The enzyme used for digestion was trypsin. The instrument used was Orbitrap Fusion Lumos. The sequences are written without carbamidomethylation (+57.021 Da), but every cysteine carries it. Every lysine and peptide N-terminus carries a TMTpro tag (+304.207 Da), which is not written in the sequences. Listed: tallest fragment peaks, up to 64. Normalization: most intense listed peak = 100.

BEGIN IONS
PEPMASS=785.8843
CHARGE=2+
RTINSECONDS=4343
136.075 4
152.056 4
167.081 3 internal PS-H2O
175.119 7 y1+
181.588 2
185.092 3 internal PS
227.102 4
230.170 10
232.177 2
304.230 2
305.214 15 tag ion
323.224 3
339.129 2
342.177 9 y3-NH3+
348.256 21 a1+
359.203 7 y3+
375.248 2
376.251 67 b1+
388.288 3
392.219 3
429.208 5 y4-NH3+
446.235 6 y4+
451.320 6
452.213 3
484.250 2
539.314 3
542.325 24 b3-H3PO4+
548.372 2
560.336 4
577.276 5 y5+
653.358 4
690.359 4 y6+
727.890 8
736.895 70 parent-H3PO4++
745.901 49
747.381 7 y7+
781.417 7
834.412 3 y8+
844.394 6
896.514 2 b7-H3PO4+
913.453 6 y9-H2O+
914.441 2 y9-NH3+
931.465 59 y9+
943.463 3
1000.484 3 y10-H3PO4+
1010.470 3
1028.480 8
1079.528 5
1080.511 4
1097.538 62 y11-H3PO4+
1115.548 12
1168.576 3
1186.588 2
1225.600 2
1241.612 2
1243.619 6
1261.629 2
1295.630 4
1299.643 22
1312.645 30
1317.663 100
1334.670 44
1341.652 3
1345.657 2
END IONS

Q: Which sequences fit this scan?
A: APS[Phospho]PSGLMSPSR, secure